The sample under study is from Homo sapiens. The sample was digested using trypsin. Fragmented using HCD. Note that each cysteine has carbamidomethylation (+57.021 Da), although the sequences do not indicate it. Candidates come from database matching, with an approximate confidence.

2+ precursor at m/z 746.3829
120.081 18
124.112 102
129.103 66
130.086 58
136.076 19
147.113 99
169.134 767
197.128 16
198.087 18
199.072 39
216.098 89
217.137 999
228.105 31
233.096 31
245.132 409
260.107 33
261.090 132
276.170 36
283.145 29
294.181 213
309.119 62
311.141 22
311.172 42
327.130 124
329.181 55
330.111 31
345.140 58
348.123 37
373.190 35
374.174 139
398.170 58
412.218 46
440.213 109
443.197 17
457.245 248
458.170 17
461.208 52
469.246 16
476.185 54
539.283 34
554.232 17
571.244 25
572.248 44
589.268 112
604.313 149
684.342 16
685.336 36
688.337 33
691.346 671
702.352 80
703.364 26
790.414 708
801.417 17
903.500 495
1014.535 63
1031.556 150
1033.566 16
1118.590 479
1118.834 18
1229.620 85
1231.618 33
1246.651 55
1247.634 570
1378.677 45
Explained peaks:
| m/z | ion |
|---|---|
| 147.113 | y1 |
| 294.181 | y2 |
| 457.245 | y3 |
| 604.313 | y4 |
| 691.346 | y5 |
| 790.414 | y6 |
| 903.500 | y7 |
| 1031.556 | y8 |
| 1118.590 | y9 |
| 1247.634 | y10 |
| 1378.677 | y11 |
| 245.132 | b2 |
| 374.174 | b3 |
| 461.208 | b4 |
| 589.268 | b5 |
| 702.352 | b6 |
| 801.417 | b7 |
| 129.103 | y1-H2O |
| 130.086 | y1-NH3 |
| 276.170 | y2-H2O |
| 440.213 | y3-NH3 |
| 1014.535 | y8-NH3 |
| 1229.620 | y10-H2O |
| 443.197 | b4-H2O |
| 684.342 | b6-H2O |
| 217.137 | a2 |
| 198.087 | internal SQ-H2O |
| 216.098 | internal SQ |
| 233.096 | internal MQ(deam)-CO |
| 261.090 | internal MQ(deam) |
| 283.145 | internal FY-CO |
| 311.141 | internal FY |
| 311.172 | internal SQI-H2O |
| 327.130 | internal Q(deam)SQ-H2O |
| 329.181 | internal SQI |
| 330.111 | internal MQ(deam)S-H2O |
| 345.140 | internal Q(deam)SQ |
| 348.123 | internal MQ(deam)S |
| 398.170 | internal SFY |
| 476.185 | internal MQ(deam)SQ |
| 120.081 | imm(F) |
| 136.076 | imm(Y) |
Leading candidate: IMQ(deam)SQIVSFYFK
Posterior probability: 99%
Modifications: deamidation on Q3; Precursor error: +2.2 ppm; Bond coverage: 11 of 11; Protein match: Interferon gamma (IFNG, P01579); Residues: 67-78; Taxon: Homo sapiens; Precursor neutral mass: 1490.751 Da; Residues the ladder does not order: none